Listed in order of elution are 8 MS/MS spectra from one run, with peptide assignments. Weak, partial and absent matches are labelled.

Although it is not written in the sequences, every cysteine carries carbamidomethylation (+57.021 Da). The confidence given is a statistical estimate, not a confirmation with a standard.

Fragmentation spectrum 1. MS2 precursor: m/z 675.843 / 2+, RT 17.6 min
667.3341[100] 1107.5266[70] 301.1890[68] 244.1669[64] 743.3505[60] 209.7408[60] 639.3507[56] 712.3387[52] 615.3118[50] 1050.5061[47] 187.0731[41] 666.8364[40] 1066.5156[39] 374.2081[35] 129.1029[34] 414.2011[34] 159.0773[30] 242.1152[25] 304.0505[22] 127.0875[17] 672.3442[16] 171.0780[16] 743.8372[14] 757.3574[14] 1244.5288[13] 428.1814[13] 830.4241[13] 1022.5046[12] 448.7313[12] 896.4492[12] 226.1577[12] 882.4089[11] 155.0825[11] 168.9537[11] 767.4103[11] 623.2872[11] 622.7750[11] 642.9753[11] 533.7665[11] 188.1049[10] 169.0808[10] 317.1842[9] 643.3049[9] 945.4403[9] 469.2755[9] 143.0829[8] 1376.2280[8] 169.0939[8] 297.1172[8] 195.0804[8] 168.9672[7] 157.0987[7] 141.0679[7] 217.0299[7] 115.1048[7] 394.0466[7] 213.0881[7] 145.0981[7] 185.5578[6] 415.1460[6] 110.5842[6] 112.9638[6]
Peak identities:
244.1669 → y2
301.1890 → y3
469.2755 → y5
639.3507 → y7
767.4103 → y9
155.0825 → b2
242.1152 → b3
428.1814 → b5
712.3387 → b8
882.4089 → b10
1050.5061 → b12
1107.5266 → b13
129.1029 → y1-H2O
226.1577 → y2-H2O
623.2872 → b7-H2O
127.0875 → a2
1022.5046 → a12
666.8364 → p-H2O++
667.3341 → p-NH3++
143.0829 → P[Oxidation]G-CO internal
159.0773 → GE-CO internal
171.0780 → P[Oxidation]G internal
187.0731 → GE internal
Proposed peptide: GPSGERGAP[Oxidation]GPAGPK
Conf.: 75%

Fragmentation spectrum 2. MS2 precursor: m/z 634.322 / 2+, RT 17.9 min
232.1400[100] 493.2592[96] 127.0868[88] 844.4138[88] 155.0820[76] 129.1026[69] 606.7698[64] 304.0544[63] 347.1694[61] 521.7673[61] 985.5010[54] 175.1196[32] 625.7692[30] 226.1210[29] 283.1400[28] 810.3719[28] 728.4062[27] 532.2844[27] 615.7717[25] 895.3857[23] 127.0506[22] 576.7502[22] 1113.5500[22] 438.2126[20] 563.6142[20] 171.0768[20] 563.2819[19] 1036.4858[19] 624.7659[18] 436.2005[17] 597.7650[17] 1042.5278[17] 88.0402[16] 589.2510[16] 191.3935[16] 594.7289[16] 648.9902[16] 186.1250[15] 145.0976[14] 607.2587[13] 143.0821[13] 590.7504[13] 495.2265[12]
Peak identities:
175.1196 → y1
232.1400 → y2
347.1694 → y3
532.2844 → y5
728.4062 → y7
985.5010 → y10
493.2592 → y10++
1042.5278 → y11
521.7673 → y11++
1113.5500 → y12
155.0820 → b2
226.1210 → b3
283.1400 → b4
127.0868 → a2
143.0821 → GP[Oxidation]-CO internal
171.0768 → GP[Oxidation] internal
186.1250 → GK internal
88.0402 → imm D
Proposed peptide: GPAGP[Oxidation]SGPVGKDGR
Conf.: 70%

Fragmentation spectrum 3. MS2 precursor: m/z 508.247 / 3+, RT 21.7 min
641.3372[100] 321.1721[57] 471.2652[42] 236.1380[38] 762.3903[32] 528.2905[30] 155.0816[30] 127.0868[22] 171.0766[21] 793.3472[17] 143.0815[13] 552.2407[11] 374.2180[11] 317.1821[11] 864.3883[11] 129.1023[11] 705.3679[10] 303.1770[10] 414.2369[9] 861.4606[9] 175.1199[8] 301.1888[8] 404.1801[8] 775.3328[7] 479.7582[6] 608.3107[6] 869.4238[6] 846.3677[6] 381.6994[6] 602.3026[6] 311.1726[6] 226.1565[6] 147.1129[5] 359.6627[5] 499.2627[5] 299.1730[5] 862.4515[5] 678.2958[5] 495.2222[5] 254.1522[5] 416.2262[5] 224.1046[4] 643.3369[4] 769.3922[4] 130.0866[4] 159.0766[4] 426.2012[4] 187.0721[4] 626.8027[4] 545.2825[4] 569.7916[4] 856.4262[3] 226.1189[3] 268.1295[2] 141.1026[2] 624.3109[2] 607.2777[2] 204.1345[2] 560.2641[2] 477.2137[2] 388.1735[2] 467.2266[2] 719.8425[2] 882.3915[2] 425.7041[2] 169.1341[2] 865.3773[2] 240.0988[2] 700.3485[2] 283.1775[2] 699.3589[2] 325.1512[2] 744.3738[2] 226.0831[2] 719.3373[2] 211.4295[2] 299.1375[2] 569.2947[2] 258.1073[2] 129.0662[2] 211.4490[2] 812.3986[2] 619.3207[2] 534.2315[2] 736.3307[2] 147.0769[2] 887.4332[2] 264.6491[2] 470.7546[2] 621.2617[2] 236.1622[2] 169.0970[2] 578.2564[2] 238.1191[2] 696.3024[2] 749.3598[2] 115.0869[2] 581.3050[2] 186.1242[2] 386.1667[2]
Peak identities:
175.1199 → y1
303.1770 → y3
374.2180 → y4
471.2652 → y5
236.1380 → y5++
528.2905 → y6
264.6491 → y6++
641.3372 → y7
321.1721 → y7++
769.3922 → y9
856.4262 → y10
187.0721 → b2
882.3915 → b11
624.3109 → y7-NH3
495.2222 → b6-H2O
552.2407 → b7-H2O
736.3307 → b9-H2O
793.3472 → b10-H2O
864.3883 → b11-H2O
159.0766 → a2
127.0868 → GP-CO internal
129.0662 → AG internal
141.1026 → PA-CO internal
143.0815 → P[Oxidation]G-CO internal
155.0816 → GP internal
169.0970 → PA internal
171.0766 → P[Oxidation]G internal
226.1189 → GPA internal
268.1295 → P[Oxidation]GP internal
299.1375 → GPSG internal
426.2012 → PSGAP[Oxidation] internal
467.2266 → PAGPSG internal
Proposed peptide: GETGPAGPSGAP[Oxidation]GPAGAR
Conf.: 90%
Elemental formula: C62H99N21O24; Matched intensity: 62%; Backbone bonds with an ion: 9 of 17; Species: Mus musculus

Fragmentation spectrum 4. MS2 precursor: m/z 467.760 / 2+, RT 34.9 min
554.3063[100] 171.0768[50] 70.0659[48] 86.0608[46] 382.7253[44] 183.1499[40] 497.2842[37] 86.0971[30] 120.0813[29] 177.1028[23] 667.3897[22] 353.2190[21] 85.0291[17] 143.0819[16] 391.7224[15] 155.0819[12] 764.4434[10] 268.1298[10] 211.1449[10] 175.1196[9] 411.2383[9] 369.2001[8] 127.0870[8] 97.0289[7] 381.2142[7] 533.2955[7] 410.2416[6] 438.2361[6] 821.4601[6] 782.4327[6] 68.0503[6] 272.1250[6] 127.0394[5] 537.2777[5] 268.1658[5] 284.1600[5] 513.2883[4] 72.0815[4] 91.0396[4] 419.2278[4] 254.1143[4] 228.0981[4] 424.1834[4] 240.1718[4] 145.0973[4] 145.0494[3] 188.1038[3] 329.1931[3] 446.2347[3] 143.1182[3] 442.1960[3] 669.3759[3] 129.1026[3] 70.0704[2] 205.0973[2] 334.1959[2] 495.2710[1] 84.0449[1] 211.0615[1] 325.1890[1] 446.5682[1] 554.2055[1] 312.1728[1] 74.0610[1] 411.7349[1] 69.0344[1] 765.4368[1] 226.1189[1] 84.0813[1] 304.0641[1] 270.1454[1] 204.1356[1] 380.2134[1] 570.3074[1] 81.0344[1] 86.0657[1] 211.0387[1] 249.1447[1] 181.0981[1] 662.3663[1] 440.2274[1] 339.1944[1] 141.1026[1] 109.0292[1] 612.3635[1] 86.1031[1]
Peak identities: no assignments
Proposed peptide: unidentified

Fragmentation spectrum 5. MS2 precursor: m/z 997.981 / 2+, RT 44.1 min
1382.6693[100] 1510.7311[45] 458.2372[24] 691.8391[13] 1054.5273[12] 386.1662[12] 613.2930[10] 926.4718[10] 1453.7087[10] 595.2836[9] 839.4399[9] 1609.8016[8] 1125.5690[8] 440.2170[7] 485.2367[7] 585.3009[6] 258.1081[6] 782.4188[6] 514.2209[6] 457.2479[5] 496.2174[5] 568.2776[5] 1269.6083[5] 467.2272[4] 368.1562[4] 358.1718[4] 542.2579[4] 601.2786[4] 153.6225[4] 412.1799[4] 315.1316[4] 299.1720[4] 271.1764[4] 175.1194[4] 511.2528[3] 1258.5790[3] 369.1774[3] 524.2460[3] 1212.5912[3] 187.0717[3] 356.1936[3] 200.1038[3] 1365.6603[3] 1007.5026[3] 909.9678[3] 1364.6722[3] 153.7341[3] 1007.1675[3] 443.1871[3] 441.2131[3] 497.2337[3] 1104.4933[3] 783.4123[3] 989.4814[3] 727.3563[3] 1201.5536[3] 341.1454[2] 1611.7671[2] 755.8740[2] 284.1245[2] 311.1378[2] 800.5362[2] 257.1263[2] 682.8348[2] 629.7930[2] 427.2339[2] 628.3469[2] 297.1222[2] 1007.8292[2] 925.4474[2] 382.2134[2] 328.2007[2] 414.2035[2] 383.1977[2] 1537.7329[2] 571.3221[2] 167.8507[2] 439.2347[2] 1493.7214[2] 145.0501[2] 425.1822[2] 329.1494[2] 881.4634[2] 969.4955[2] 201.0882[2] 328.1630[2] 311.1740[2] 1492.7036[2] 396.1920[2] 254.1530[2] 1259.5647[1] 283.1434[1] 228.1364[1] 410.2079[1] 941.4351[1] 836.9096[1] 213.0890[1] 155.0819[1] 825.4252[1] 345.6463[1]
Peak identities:
175.1194 → y1
458.2372 → y4
571.3221 → y5
628.3469 → y6
782.4188 → y8
839.4399 → y9
926.4718 → y10
1054.5273 → y12
1125.5690 → y13
1212.5912 → y14
1382.6693 → y16
691.8391 → y16++
1453.7087 → y17
727.3563 → y17++
1510.7311 → y18
755.8740 → y18++
1609.8016 → y19
187.0717 → b2
258.1081 → b3
315.1316 → b4
386.1662 → b5
485.2367 → b6
542.2579 → b7
613.2930 → b8
941.4351 → b12
1537.7329 → b20
441.2131 → y4-NH3
682.8348 → y16-H2O++
297.1222 → b4-H2O
368.1562 → b5-H2O
467.2272 → b6-H2O
524.2460 → b7-H2O
595.2836 → b8-H2O
358.1718 → a5
585.3009 → a8
155.0819 → GP internal
200.1038 → AGA internal
201.0882 → EA internal
228.1364 → GAV internal
284.1245 → PGE internal
299.1720 → AGAV internal
329.1494 → EAGA internal
Proposed peptide: GEAGAVGAP[Oxidation]GSAGASGPGGLPGER
Conf.: 75%

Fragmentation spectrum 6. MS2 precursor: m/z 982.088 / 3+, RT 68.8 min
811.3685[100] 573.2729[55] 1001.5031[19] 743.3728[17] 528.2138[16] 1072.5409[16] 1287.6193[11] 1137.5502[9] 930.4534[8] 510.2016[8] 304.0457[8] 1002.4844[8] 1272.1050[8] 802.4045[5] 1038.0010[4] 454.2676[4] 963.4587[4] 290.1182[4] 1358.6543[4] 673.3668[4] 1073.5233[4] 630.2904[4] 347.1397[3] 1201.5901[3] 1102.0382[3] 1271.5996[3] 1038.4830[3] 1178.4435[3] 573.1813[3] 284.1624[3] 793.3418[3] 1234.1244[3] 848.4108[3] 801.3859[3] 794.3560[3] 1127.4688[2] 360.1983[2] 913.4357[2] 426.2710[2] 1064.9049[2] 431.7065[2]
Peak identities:
360.1983 → y3
673.3668 → y6
802.4045 → y7
930.4534 → y8
1001.5031 → y9
1072.5409 → y10
1287.6193 → y12
1358.6543 → y13
1178.4435 → b10
913.4357 → y8-NH3
Proposed peptide: KQDDADQDMMM[Oxidation]AGMASQAAQEAELNAR via the M+2 peak
Conf.: 50%
Not ruled out: KQDDADQDMMMAGM[Oxidation]ASQAAQEAELNAR via the M+2 peak [30%]
Species: Mus musculus

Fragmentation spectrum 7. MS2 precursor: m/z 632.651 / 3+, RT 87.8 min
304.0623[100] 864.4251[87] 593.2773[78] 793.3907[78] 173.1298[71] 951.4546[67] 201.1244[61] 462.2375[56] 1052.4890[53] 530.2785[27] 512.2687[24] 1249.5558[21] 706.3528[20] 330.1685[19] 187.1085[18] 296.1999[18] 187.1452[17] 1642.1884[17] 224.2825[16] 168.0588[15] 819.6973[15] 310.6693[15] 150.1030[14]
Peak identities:
462.2375 → y3
593.2773 → y4
706.3528 → y5
793.3907 → y6
864.4251 → y7
951.4546 → y8
1052.4890 → y9
201.1244 → b2
530.2785 → b5
296.1999 → b3-H2O
512.2687 → b5-H2O
173.1298 → a2
187.1085 → VS internal
Proposed peptide: VTLTDVSQTSASLMWEK
Conf.: 99%
Elemental formula: C82H134N20O29S; Matched intensity: 73%; Backbone bonds with an ion: 9 of 16; Species: Mus musculus

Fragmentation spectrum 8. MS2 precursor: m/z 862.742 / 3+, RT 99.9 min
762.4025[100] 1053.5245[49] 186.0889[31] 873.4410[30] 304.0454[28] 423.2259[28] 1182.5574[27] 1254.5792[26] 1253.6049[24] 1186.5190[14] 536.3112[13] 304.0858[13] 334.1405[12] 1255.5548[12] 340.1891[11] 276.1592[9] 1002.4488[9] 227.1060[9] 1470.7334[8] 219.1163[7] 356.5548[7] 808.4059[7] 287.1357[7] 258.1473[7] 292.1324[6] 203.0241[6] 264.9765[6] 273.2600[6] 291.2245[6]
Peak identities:
276.1592 → y2
423.2259 → y3
536.3112 → y4
762.4025 → y6
1053.5245 → y8
1182.5574 → y9
1253.6049 → y10
186.0889 → b2
287.1357 → b3
1186.5190 → b12
258.1473 → y2-H2O
873.4410 → y7-NH3
334.1405 → AFD internal
340.1891 → PEL internal
Proposed peptide: ANTPSGPVEAFDFAEYQPELFEK
Conf.: 90%
Elemental formula: C119H168N26O39; Matched intensity: 70%; Backbone bonds with an ion: 10 of 22; Species: Mus musculus; Peptide ends: one end was not made by the enzyme

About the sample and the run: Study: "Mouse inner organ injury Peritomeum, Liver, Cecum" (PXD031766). The sample material stems from Mus musculus. The sample: strain: C57BL/6J; genotype: wild type; material: peritoneum; site: original labeled patch; treatment: surface matrix labeling with NHS-biotin and distant injury; time: 24 hours post injury; extract: streptavidin pulldown of biotin-labeled matrix. Digestion protease: trypsin. The instrument was Q Exactive HF, and the fragmentation method was HCD.